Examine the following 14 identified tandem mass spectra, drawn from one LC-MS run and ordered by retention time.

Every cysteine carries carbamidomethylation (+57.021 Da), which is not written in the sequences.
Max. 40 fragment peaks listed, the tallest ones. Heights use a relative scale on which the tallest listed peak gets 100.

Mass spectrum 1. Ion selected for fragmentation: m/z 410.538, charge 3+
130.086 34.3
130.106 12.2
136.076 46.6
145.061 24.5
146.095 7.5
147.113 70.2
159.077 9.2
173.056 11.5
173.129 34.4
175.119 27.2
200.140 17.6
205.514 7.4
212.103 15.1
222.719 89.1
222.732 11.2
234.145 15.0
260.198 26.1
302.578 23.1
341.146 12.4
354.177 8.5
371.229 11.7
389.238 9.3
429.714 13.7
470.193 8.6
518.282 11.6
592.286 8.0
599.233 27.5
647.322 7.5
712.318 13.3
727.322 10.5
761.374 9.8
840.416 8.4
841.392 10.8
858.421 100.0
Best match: GDAKPNEEELK - almost certain, 99%
PTMs: none
Matched intensity: 59%
Source protein: Stress-induced protein SAM22 (KK1_044179, A0A151QWT2)
Observed mass: 1228.592 Da
Stretches of unproven order: G1-D2, A3-K4
What each peak is:
130.086 34.3 [y1-NH3]
130.106 12.2 [n/a]
136.076 46.6 [n/a]
145.061 24.5 [a2]
146.095 7.5 [n/a]
147.113 70.2 [y1]
159.077 9.2 [n/a]
173.056 11.5 [b2]
173.129 34.4 [n/a]
175.119 27.2 [n/a]
200.140 17.6 [internal AK]
205.514 7.4 [n/a]
212.103 15.1 [internal PN]
222.719 89.1 [n/a]
222.732 11.2 [n/a]
234.145 15.0 [n/a]
260.198 26.1 [y2]
302.578 23.1 [n/a]
341.146 12.4 [internal PNE]
354.177 8.5 [b4-H2O]
371.229 11.7 [y3-H2O]
389.238 9.3 [y3]
429.714 13.7 [y7^2]
470.193 8.6 [n/a]
518.282 11.6 [y4]
592.286 8.0 [n/a]
599.233 27.5 [internal PNEEE]
647.322 7.5 [y5]
712.318 13.3 [b7]
727.322 10.5 [n/a]
761.374 9.8 [y6]
840.416 8.4 [y7-H2O]
841.392 10.8 [y7-NH3]
858.421 100.0 [y7]

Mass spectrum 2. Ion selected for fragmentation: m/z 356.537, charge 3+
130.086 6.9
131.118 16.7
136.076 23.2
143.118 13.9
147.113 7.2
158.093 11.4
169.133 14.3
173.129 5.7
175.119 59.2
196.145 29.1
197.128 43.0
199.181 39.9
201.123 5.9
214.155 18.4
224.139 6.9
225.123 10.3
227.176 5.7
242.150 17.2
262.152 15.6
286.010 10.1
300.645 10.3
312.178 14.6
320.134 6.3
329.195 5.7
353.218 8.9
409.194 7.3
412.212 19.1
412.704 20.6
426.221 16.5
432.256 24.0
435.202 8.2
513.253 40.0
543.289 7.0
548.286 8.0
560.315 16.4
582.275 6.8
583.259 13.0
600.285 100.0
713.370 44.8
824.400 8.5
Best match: LLQLSSNHR - almost certain, 99%
PTMs: none
Matched intensity: 62%
Observed mass: 1066.589 Da
Stretches of unproven order: none
What each peak is:
130.086 6.9 [n/a]
131.118 16.7 [n/a]
136.076 23.2 [n/a]
143.118 13.9 [n/a]
147.113 7.2 [n/a]
158.093 11.4 [y1-NH3]
169.133 14.3 [n/a]
173.129 5.7 [internal LS-CO]
175.119 59.2 [y1]
196.145 29.1 [n/a]
197.128 43.0 [n/a]
199.181 39.9 [a2]
201.123 5.9 [internal LS]
214.155 18.4 [internal LQ-CO]
224.139 6.9 [n/a]
225.123 10.3 [n/a]
227.176 5.7 [b2]
242.150 17.2 [internal LQ]
262.152 15.6 [n/a]
286.010 10.1 [n/a]
300.645 10.3 [y5^2]
312.178 14.6 [y2]
320.134 6.3 [n/a]
329.195 5.7 [n/a]
353.218 8.9 [n/a]
409.194 7.3 [y3-NH3]
412.212 19.1 [y7-H2O^2]
412.704 20.6 [y7-NH3^2]
426.221 16.5 [y3]
432.256 24.0 [n/a]
435.202 8.2 [n/a]
513.253 40.0 [y4]
543.289 7.0 [n/a]
548.286 8.0 [n/a]
560.315 16.4 [n/a]
582.275 6.8 [y5-H2O]
583.259 13.0 [y5-NH3]
600.285 100.0 [y5]
713.370 44.8 [y6]
824.400 8.5 [y7-NH3]

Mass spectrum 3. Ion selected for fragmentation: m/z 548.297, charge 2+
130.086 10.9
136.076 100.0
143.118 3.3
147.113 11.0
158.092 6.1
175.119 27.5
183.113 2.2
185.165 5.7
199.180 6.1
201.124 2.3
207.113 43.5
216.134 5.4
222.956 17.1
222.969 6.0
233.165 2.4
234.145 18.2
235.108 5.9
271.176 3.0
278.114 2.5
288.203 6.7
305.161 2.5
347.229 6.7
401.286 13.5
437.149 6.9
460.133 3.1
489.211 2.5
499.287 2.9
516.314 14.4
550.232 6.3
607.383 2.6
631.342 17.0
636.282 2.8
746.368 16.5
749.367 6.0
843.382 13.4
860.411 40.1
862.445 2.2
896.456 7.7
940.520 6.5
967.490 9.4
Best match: KACEFLLSK - almost certain, 99%
PTMs: only the fixed ones
Matched intensity: 19%
Source protein: Terpene cyclase/mutase family member (KK1_015842, A0A151T2R4)
Observed mass: 1094.579 Da
Stretches of unproven order: C3-E4
What each peak is:
130.086 10.9 [y1-NH3]
136.076 100.0 [n/a]
143.118 3.3 [n/a]
147.113 11.0 [y1]
158.092 6.1 [n/a]
175.119 27.5 [n/a]
183.113 2.2 [b2-NH3]
185.165 5.7 [n/a]
199.180 6.1 [n/a]
201.124 2.3 [n/a]
207.113 43.5 [n/a]
216.134 5.4 [y2-H2O]
222.956 17.1 [n/a]
222.969 6.0 [n/a]
233.165 2.4 [n/a]
234.145 18.2 [y2]
235.108 5.9 [n/a]
271.176 3.0 [n/a]
278.114 2.5 [n/a]
288.203 6.7 [n/a]
305.161 2.5 [n/a]
347.229 6.7 [y3]
401.286 13.5 [n/a]
437.149 6.9 [n/a]
460.133 3.1 [n/a]
489.211 2.5 [b4]
499.287 2.9 [n/a]
516.314 14.4 [n/a]
550.232 6.3 [n/a]
607.383 2.6 [y5]
631.342 17.0 [n/a]
636.282 2.8 [b5]
746.368 16.5 [n/a]
749.367 6.0 [b6]
843.382 13.4 [n/a]
860.411 40.1 [n/a]
862.445 2.2 [b7]
896.456 7.7 [y7]
940.520 6.5 [n/a]
967.490 9.4 [y8]

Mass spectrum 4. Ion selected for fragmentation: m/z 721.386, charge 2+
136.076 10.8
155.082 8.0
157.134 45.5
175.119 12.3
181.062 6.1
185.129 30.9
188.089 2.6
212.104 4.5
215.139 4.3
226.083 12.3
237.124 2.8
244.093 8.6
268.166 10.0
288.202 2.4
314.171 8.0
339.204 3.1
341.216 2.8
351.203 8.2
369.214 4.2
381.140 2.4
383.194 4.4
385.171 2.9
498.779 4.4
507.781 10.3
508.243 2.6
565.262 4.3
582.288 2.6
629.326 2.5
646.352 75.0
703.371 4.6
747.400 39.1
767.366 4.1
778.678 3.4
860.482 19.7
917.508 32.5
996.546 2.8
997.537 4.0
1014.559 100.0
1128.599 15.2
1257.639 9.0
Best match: AIENPGLTPSSSLR - almost certain, 99%
PTMs: none
Matched intensity: 89%
Observed mass: 1440.757 Da
Stretches of unproven order: A1-I2, P9-S12
What each peak is:
136.076 10.8 [n/a]
155.082 8.0 [internal PG]
157.134 45.5 [a2]
175.119 12.3 [y1]
181.062 6.1 [n/a]
185.129 30.9 [b2]
188.089 2.6 [n/a]
212.104 4.5 [internal NP]
215.139 4.3 [internal LT]
226.083 12.3 [internal EN-H2O]
237.124 2.8 [n/a]
244.093 8.6 [internal EN]
268.166 10.0 [internal PGL]
288.202 2.4 [y2]
314.171 8.0 [b3]
339.204 3.1 [n/a]
341.216 2.8 [n/a]
351.203 8.2 [n/a]
369.214 4.2 [internal PGLT]
381.140 2.4 [n/a]
383.194 4.4 [n/a]
385.171 2.9 [n/a]
498.779 4.4 [y10-H2O^2]
507.781 10.3 [y10^2]
508.243 2.6 [b5-NH3]
565.262 4.3 [b6-NH3]
582.288 2.6 [b6]
629.326 2.5 [y12^2]
646.352 75.0 [y6]
703.371 4.6 [n/a]
747.400 39.1 [y7]
767.366 4.1 [n/a]
778.678 3.4 [n/a]
860.482 19.7 [y8]
917.508 32.5 [y9]
996.546 2.8 [y10-H2O]
997.537 4.0 [y10-NH3]
1014.559 100.0 [y10]
1128.599 15.2 [y11]
1257.639 9.0 [y12]

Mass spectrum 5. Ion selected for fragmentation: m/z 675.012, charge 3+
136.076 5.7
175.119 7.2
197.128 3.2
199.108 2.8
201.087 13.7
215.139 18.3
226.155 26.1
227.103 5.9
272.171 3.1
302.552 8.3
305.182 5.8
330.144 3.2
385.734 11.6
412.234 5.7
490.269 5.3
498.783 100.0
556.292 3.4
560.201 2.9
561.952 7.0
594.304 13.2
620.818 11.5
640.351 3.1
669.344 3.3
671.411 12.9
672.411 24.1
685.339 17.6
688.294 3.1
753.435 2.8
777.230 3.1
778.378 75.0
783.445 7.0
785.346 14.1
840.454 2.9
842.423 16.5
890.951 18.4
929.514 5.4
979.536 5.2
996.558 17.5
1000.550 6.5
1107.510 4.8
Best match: ELPKWEEDPELQTRPR - almost certain, 99%
PTMs: none
Matched intensity: 78%
Source protein: Phosphoglycerate mutase family protein (KK1_038913, A0A151RBK7)
Observed mass: 2022.014 Da
Stretches of unproven order: E1-L2, P9-E10, L11-R14
What each peak is:
136.076 5.7 [n/a]
175.119 7.2 [y1]
197.128 3.2 [n/a]
199.108 2.8 [internal PE-CO]
201.087 13.7 [n/a]
215.139 18.3 [a2]
226.155 26.1 [internal PK]
227.103 5.9 [internal PE]
272.171 3.1 [y2]
302.552 8.3 [n/a]
305.182 5.8 [n/a]
330.144 3.2 [n/a]
385.734 11.6 [y6^2]
412.234 5.7 [internal PKW]
490.269 5.3 [y8-NH3^2]
498.783 100.0 [y8^2]
556.292 3.4 [y9^2]
560.201 2.9 [internal WEED]
561.952 7.0 [y13^3]
594.304 13.2 [y14^3]
620.818 11.5 [y10^2]
640.351 3.1 [y5-NH3]
669.344 3.3 [p-NH3^3]
671.411 12.9 [n/a]
672.411 24.1 [n/a]
685.339 17.6 [y11^2]
688.294 3.1 [n/a]
753.435 2.8 [y6-NH3]
777.230 3.1 [n/a]
778.378 75.0 [y12^2]
783.445 7.0 [n/a]
785.346 14.1 [internal PKWEED]
840.454 2.9 [n/a]
842.423 16.5 [y13^2]
890.951 18.4 [y14^2]
929.514 5.4 [n/a]
979.536 5.2 [y8-NH3]
996.558 17.5 [y8]
1000.550 6.5 [n/a]
1107.510 4.8 [n/a]

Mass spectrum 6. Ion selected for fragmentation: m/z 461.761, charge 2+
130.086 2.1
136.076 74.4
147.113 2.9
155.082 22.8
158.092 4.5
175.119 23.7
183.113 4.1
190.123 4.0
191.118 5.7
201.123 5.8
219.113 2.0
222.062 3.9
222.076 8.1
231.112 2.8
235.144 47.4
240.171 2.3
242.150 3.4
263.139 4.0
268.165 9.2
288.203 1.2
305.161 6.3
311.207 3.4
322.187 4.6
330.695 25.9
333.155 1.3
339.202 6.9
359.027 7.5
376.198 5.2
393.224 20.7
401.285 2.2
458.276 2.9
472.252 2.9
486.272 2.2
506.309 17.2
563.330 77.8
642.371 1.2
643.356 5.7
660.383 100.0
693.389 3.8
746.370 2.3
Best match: YVPGIAFR - almost certain, 99%
PTMs: none
Matched intensity: 88%
Observed mass: 921.507 Da
Stretches of unproven order: Y1-V2
What each peak is:
130.086 2.1 [n/a]
136.076 74.4 [immonium Y]
147.113 2.9 [n/a]
155.082 22.8 [internal PG]
158.092 4.5 [y1-NH3]
175.119 23.7 [y1]
183.113 4.1 [n/a]
190.123 4.0 [n/a]
191.118 5.7 [internal AF-CO]
201.123 5.8 [n/a]
219.113 2.0 [internal AF]
222.062 3.9 [n/a]
222.076 8.1 [n/a]
231.112 2.8 [n/a]
235.144 47.4 [a2]
240.171 2.3 [n/a]
242.150 3.4 [internal GIA]
263.139 4.0 [b2]
268.165 9.2 [internal PGI]
288.203 1.2 [n/a]
305.161 6.3 [y2-NH3]
311.207 3.4 [n/a]
322.187 4.6 [y2]
330.695 25.9 [y6^2]
333.155 1.3 [n/a]
339.202 6.9 [internal PGIA]
359.027 7.5 [n/a]
376.198 5.2 [y3-NH3]
393.224 20.7 [y3]
401.285 2.2 [n/a]
458.276 2.9 [n/a]
472.252 2.9 [n/a]
486.272 2.2 [internal PGIAF]
506.309 17.2 [y4]
563.330 77.8 [y5]
642.371 1.2 [n/a]
643.356 5.7 [y6-NH3]
660.383 100.0 [y6]
693.389 3.8 [n/a]
746.370 2.3 [n/a]

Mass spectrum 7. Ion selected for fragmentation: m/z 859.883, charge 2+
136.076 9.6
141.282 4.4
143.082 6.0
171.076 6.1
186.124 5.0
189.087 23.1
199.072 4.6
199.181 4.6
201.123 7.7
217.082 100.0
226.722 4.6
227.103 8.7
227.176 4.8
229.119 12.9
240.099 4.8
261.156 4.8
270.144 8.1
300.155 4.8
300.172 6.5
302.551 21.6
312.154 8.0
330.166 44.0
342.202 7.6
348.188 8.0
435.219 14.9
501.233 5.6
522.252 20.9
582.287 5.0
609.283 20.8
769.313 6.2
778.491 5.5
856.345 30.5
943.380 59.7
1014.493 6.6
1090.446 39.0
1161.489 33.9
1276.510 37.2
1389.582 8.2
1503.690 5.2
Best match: SEILDAFSSCSSSSNK - almost certain, 99%
PTMs: only the fixed ones
Matched intensity: 82%
Source protein: Phospholipase A-2-activating protein (KK1_012329, A0A151TG88)
Observed mass: 1717.751 Da
Stretches of unproven order: S1-E2, N15-K16
What each peak is:
136.076 9.6 [n/a]
141.282 4.4 [n/a]
143.082 6.0 [n/a]
171.076 6.1 [n/a]
186.124 5.0 [n/a]
189.087 23.1 [a2]
199.072 4.6 [b2-H2O]
199.181 4.6 [internal IL-CO]
201.123 7.7 [internal LD-CO]
217.082 100.0 [b2]
226.722 4.6 [n/a]
227.103 8.7 [n/a]
227.176 4.8 [internal IL]
229.119 12.9 [internal LD]
240.099 4.8 [n/a]
261.156 4.8 [y2]
270.144 8.1 [n/a]
300.155 4.8 [internal LDA]
300.172 6.5 [n/a]
302.551 21.6 [n/a]
312.154 8.0 [b3-H2O]
330.166 44.0 [b3]
342.202 7.6 [internal ILD]
348.188 8.0 [y3]
435.219 14.9 [y4]
501.233 5.6 [n/a]
522.252 20.9 [y5]
582.287 5.0 [n/a]
609.283 20.8 [y6]
769.313 6.2 [y7]
778.491 5.5 [n/a]
856.345 30.5 [y8]
943.380 59.7 [y9]
1014.493 6.6 [n/a]
1090.446 39.0 [y10]
1161.489 33.9 [y11]
1276.510 37.2 [y12]
1389.582 8.2 [y13]
1503.690 5.2 [n/a]

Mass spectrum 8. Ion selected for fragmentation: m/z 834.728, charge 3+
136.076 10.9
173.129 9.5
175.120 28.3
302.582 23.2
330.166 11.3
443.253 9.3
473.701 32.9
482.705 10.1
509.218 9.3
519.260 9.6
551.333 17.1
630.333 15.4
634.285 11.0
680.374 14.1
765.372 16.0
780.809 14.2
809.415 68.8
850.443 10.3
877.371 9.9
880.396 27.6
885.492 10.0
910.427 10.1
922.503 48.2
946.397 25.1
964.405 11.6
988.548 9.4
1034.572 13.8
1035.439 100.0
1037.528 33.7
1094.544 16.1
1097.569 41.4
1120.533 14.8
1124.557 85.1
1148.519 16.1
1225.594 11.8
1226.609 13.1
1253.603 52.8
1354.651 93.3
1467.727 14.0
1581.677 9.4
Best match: KGDFADENSAITESDIEETFKR - almost certain, 99%
PTMs: none
Matched intensity: 71%
Source protein: phosphoenolpyruvate carboxylase (KK1_032556, A0A151RTK6)
Observed mass: 2501.162 Da
Stretches of unproven order: K1-A5, E7-N8, T19-K21
What each peak is:
136.076 10.9 [n/a]
173.129 9.5 [n/a]
175.120 28.3 [y1]
302.582 23.2 [n/a]
330.166 11.3 [n/a]
443.253 9.3 [n/a]
473.701 32.9 [b9-H2O^2]
482.705 10.1 [b9^2]
509.218 9.3 [b10-H2O^2]
519.260 9.6 [b5]
551.333 17.1 [y4]
630.333 15.4 [n/a]
634.285 11.0 [b6]
680.374 14.1 [y5]
765.372 16.0 [n/a]
780.809 14.2 [n/a]
809.415 68.8 [y6]
850.443 10.3 [n/a]
877.371 9.9 [b8]
880.396 27.6 [n/a]
885.492 10.0 [n/a]
910.427 10.1 [n/a]
922.503 48.2 [y7]
946.397 25.1 [b9-H2O]
964.405 11.6 [b9]
988.548 9.4 [n/a]
1034.572 13.8 [n/a]
1035.439 100.0 [b10]
1037.528 33.7 [y8]
1094.544 16.1 [n/a]
1097.569 41.4 [n/a]
1120.533 14.8 [a11]
1124.557 85.1 [y9]
1148.519 16.1 [b11]
1225.594 11.8 [n/a]
1226.609 13.1 [n/a]
1253.603 52.8 [y10]
1354.651 93.3 [y11]
1467.727 14.0 [y12]
1581.677 9.4 [n/a]

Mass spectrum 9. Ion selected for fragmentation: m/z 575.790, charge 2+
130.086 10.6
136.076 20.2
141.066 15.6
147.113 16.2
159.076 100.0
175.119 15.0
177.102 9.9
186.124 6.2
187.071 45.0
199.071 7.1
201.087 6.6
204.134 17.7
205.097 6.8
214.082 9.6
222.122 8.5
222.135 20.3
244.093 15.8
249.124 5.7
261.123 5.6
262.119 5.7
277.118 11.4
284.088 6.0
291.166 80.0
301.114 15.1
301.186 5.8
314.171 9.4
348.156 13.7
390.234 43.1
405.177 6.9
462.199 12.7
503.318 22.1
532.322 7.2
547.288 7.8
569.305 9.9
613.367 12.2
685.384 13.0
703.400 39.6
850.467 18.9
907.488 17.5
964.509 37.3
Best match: DAGGFEALVSGK - almost certain, 99%
PTMs: none
Matched intensity: 78%
Source protein: Plastid lipid-associated protein/fibrillin conserved domain-containing protein (KK1_006598, A0A151U3X7)
Observed mass: 1149.565 Da
Stretches of unproven order: D1-A2, E6-A7
What each peak is:
130.086 10.6 [y1-NH3]
136.076 20.2 [n/a]
141.066 15.6 [n/a]
147.113 16.2 [y1]
159.076 100.0 [a2]
175.119 15.0 [n/a]
177.102 9.9 [internal GF-CO]
186.124 6.2 [y2-H2O]
187.071 45.0 [b2]
199.071 7.1 [n/a]
201.087 6.6 [internal EA]
204.134 17.7 [y2]
205.097 6.8 [internal GF]
214.082 9.6 [n/a]
222.122 8.5 [n/a]
222.135 20.3 [n/a]
244.093 15.8 [b3]
249.124 5.7 [internal FE-CO]
261.123 5.6 [n/a]
262.119 5.7 [internal GGF]
277.118 11.4 [internal FE]
284.088 6.0 [n/a]
291.166 80.0 [y3]
301.114 15.1 [b4]
301.186 5.8 [n/a]
314.171 9.4 [internal EAL]
348.156 13.7 [internal FEA]
390.234 43.1 [y4]
405.177 6.9 [internal GFEA]
462.199 12.7 [n/a]
503.318 22.1 [y5]
532.322 7.2 [n/a]
547.288 7.8 [n/a]
569.305 9.9 [n/a]
613.367 12.2 [n/a]
685.384 13.0 [y7-H2O]
703.400 39.6 [y7]
850.467 18.9 [y8]
907.488 17.5 [y9]
964.509 37.3 [y10]

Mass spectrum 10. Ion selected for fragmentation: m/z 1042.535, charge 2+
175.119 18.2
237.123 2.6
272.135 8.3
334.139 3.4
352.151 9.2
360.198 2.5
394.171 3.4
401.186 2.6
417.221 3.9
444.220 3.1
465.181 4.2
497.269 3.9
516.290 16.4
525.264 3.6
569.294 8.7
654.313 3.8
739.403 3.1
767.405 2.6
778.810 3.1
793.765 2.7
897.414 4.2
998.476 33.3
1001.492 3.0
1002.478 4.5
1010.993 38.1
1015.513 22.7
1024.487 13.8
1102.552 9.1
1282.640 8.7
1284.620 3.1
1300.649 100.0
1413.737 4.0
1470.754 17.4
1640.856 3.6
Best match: LESNGLGLPTSPSSLDVQNR - highly likely, 90%
PTMs: none
Matched intensity: 58%
Source protein: Rhodanese domain-containing protein (KK1_003271, A0A151SQJ9)
Observed mass: 2083.055 Da
Stretches of unproven order: L1-N4, G5-L6, P9-T10, P12-D16, Q18-N19
What each peak is:
175.119 18.2 [y1]
237.123 2.6 [n/a]
272.135 8.3 [y2-NH3]
334.139 3.4 [n/a]
352.151 9.2 [n/a]
360.198 2.5 [n/a]
394.171 3.4 [n/a]
401.186 2.6 [n/a]
417.221 3.9 [y3]
444.220 3.1 [n/a]
465.181 4.2 [n/a]
497.269 3.9 [n/a]
516.290 16.4 [y4]
525.264 3.6 [n/a]
569.294 8.7 [n/a]
654.313 3.8 [b7-NH3]
739.403 3.1 [n/a]
767.405 2.6 [n/a]
778.810 3.1 [n/a]
793.765 2.7 [n/a]
897.414 4.2 [n/a]
998.476 33.3 [n/a]
1001.492 3.0 [n/a]
1002.478 4.5 [n/a]
1010.993 38.1 [n/a]
1015.513 22.7 [y9]
1024.487 13.8 [n/a]
1102.552 9.1 [y10]
1282.640 8.7 [y12-H2O]
1284.620 3.1 [n/a]
1300.649 100.0 [y12]
1413.737 4.0 [y13]
1470.754 17.4 [y14]
1640.856 3.6 [y16]

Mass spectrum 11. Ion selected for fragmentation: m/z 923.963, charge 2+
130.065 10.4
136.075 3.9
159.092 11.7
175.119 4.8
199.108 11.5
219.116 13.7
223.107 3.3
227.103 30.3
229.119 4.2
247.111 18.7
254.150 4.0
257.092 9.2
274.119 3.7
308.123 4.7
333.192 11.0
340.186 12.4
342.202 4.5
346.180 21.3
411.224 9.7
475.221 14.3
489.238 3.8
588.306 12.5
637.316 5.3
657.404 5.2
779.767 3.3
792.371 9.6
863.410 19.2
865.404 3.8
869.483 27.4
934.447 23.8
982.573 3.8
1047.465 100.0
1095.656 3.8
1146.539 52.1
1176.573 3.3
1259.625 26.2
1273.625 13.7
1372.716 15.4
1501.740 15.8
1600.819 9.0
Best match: M(ox)VVELIVPVACEQGMR - highly likely, 90%
PTMs: oxidation on M1
Matched intensity: 57%
Source protein: Elongation factor Tu (KK1_009425, A0A151TT81)
Observed mass: 1845.911 Da
Stretches of unproven order: M1-V2, P8-M15
What each peak is:
130.065 10.4 [n/a]
136.075 3.9 [n/a]
159.092 11.7 [n/a]
175.119 4.8 [y1]
199.108 11.5 [n/a]
219.116 13.7 [a2]
223.107 3.3 [n/a]
227.103 30.3 [n/a]
229.119 4.2 [internal VE]
247.111 18.7 [b2]
254.150 4.0 [n/a]
257.092 9.2 [n/a]
274.119 3.7 [n/a]
308.123 4.7 [n/a]
333.192 11.0 [n/a]
340.186 12.4 [n/a]
342.202 4.5 [internal VEL]
346.180 21.3 [b3]
411.224 9.7 [b4-CH4SO]
475.221 14.3 [b4]
489.238 3.8 [n/a]
588.306 12.5 [b5]
637.316 5.3 [n/a]
657.404 5.2 [n/a]
779.767 3.3 [n/a]
792.371 9.6 [n/a]
863.410 19.2 [n/a]
865.404 3.8 [n/a]
869.483 27.4 [n/a]
934.447 23.8 [n/a]
982.573 3.8 [n/a]
1047.465 100.0 [y9]
1095.656 3.8 [n/a]
1146.539 52.1 [y10]
1176.573 3.3 [n/a]
1259.625 26.2 [y11]
1273.625 13.7 [n/a]
1372.716 15.4 [y12]
1501.740 15.8 [y13]
1600.819 9.0 [y14]

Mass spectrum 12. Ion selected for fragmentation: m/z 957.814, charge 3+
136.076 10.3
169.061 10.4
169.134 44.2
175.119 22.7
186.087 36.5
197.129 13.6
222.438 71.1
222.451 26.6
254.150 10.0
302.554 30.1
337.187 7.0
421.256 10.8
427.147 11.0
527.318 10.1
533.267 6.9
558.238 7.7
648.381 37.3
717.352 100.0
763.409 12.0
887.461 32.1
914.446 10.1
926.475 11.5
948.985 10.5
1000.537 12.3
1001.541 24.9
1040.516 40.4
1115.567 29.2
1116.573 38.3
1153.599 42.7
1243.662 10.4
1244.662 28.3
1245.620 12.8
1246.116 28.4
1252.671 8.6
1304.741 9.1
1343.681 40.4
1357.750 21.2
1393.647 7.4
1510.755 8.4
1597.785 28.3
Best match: GQPVGTIAAVDHQSEEVLNYDQVFVR - highly likely, 90%
PTMs: none
Matched intensity: 40%
Source protein: Alkaline/neutral invertase (KK1_007437, A0A151U5Z4)
Observed mass: 2870.420 Da
Stretches of unproven order: G1-Q2, P3-V4, G5-Q13, Q22-V23, F24-V25
What each peak is:
136.076 10.3 [immonium Y]
169.061 10.4 [b2-NH3]
169.134 44.2 [n/a]
175.119 22.7 [y1]
186.087 36.5 [b2]
197.129 13.6 [n/a]
222.438 71.1 [n/a]
222.451 26.6 [n/a]
254.150 10.0 [internal PVG]
302.554 30.1 [n/a]
337.187 7.0 [n/a]
421.256 10.8 [y3]
427.147 11.0 [n/a]
527.318 10.1 [n/a]
533.267 6.9 [n/a]
558.238 7.7 [n/a]
648.381 37.3 [y5]
717.352 100.0 [n/a]
763.409 12.0 [y6]
887.461 32.1 [n/a]
914.446 10.1 [n/a]
926.475 11.5 [y7]
948.985 10.5 [n/a]
1000.537 12.3 [n/a]
1001.541 24.9 [n/a]
1040.516 40.4 [y8]
1115.567 29.2 [n/a]
1116.573 38.3 [n/a]
1153.599 42.7 [y9]
1243.662 10.4 [n/a]
1244.662 28.3 [n/a]
1245.620 12.8 [y22^2]
1246.116 28.4 [y22^2+i]
1252.671 8.6 [y10]
1304.741 9.1 [n/a]
1343.681 40.4 [y24^2]
1357.750 21.2 [n/a]
1393.647 7.4 [n/a]
1510.755 8.4 [y12]
1597.785 28.3 [y13]

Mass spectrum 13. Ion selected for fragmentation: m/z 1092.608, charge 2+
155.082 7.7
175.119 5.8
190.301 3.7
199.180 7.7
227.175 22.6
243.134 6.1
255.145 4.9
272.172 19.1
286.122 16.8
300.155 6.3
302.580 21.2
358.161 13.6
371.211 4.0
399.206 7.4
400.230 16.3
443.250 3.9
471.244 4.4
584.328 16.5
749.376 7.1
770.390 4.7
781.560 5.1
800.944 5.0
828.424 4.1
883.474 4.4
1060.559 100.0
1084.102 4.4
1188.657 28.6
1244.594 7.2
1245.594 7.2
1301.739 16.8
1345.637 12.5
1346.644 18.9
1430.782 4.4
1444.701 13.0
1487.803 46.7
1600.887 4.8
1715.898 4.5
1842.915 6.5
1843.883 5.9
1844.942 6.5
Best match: LLIEDIGELKPTIFCAVPR - almost certain, 99%
PTMs: only the fixed ones
Matched intensity: 65%
Observed mass: 2183.201 Da
Stretches of unproven order: E4-D5, P11-I13, F14-V17
What each peak is:
155.082 7.7 [n/a]
175.119 5.8 [y1]
190.301 3.7 [n/a]
199.180 7.7 [a2]
227.175 22.6 [b2]
243.134 6.1 [n/a]
255.145 4.9 [y2-NH3]
272.172 19.1 [y2]
286.122 16.8 [n/a]
300.155 6.3 [internal IGE]
302.580 21.2 [n/a]
358.161 13.6 [internal IED]
371.211 4.0 [n/a]
399.206 7.4 [n/a]
400.230 16.3 [n/a]
443.250 3.9 [n/a]
471.244 4.4 [internal LIED]
584.328 16.5 [b5]
749.376 7.1 [y6]
770.390 4.7 [n/a]
781.560 5.1 [n/a]
800.944 5.0 [y14^2]
828.424 4.1 [n/a]
883.474 4.4 [b8]
1060.559 100.0 [y9]
1084.102 4.4 [p-NH3^2]
1188.657 28.6 [y10]
1244.594 7.2 [n/a]
1245.594 7.2 [n/a]
1301.739 16.8 [y11]
1345.637 12.5 [n/a]
1346.644 18.9 [n/a]
1430.782 4.4 [y12]
1444.701 13.0 [n/a]
1487.803 46.7 [y13]
1600.887 4.8 [y14]
1715.898 4.5 [n/a]
1842.915 6.5 [n/a]
1843.883 5.9 [n/a]
1844.942 6.5 [y16]
Another precursor seems to contribute: EIVPGMIVTGMEVAEIDGAPR [z=2] - b2 = 243.134, y4 = 400.230, y8 = 828.424, y12 = 1244.594, y13 = 1345.637, y14 = 1444.701, y18 = 1842.915

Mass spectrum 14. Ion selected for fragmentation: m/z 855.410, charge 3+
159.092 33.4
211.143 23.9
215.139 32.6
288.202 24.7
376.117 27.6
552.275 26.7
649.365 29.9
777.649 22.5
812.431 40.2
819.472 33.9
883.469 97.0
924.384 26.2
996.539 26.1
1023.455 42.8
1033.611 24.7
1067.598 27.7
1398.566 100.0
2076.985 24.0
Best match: SDVLHPCDVMEDVAIAYGFNAIK - highly likely, 90%
PTMs: only the fixed ones
Matched intensity: 67%
Source protein: phenylalanine--tRNA ligase (KK1_002997, A0A151SPI4)
Observed mass: 2563.208 Da
Stretches of unproven order: S1-H5, P6-D8, M10-D12, G18-K23
What each peak is:
159.092 33.4 [n/a]
211.143 23.9 [n/a]
215.139 32.6 [n/a]
288.202 24.7 [n/a]
376.117 27.6 [internal MED]
552.275 26.7 [b5]
649.365 29.9 [y6]
777.649 22.5 [n/a]
812.431 40.2 [y7]
819.472 33.9 [n/a]
883.469 97.0 [y8]
924.384 26.2 [b8]
996.539 26.1 [y9]
1023.455 42.8 [b9]
1033.611 24.7 [n/a]
1067.598 27.7 [y10]
1398.566 100.0 [b12]
2076.985 24.0 [n/a]

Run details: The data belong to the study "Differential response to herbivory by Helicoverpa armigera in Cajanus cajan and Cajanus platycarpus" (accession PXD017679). Species sampled: Cajanus cajan. Digestion protease: trypsin. Instrument = Q Exactive HF.